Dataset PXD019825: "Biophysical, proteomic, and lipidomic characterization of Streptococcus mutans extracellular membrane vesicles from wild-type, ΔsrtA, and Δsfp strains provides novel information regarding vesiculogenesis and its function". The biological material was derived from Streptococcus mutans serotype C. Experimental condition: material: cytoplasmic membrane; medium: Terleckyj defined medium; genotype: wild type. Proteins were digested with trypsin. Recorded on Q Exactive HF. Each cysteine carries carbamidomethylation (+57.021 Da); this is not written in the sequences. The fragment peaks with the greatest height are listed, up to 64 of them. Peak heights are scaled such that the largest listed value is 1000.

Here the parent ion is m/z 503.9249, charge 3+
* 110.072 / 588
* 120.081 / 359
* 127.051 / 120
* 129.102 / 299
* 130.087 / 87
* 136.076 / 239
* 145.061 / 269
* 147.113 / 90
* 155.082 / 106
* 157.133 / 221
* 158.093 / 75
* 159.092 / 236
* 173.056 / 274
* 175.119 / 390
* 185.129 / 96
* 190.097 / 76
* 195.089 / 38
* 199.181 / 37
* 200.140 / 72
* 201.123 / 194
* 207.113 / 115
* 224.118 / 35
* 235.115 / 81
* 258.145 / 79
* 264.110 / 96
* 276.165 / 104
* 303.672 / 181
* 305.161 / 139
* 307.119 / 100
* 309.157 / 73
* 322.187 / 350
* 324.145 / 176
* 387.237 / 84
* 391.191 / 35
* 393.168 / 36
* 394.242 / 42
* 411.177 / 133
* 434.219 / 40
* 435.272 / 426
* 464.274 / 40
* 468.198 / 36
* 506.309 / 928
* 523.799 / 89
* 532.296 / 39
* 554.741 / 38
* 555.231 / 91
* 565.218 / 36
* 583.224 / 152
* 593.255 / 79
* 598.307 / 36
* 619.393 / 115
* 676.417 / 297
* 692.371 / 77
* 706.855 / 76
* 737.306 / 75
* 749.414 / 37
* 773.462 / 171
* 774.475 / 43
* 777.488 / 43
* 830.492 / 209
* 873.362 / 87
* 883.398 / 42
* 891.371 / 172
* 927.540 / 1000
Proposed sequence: N[Deamidated]GSWHPGPGIALFR, probability 98%
Modified residues: deamidation on N1; Error: +0.3 ppm; Intensity explained: 73%; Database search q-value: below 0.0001; Residues whose order the peaks leave open: N1-G2, S3-H5
Annotation:
175.119: y1
322.187: y2
435.272: y3
506.309: y4
619.393: y5
676.417: y6
773.462: y7
387.237: y7++
830.492: y8
927.540: y9
464.274: y9++
173.056: b2
583.224: b5
737.306: b7
891.371: b9
158.093: y1-NH3
305.161: y2-NH3
565.218: b5-H2O
873.362: b9-H2O
145.061: a2
555.231: a5
155.082: int PG
157.133: int IA-CO
185.129: int IA
309.157: int PGPG
324.145: int WH
393.168: int SWH-H2O
411.177: int SWH
468.198: int GSWH
110.072: imm H
120.081: imm F
159.092: imm W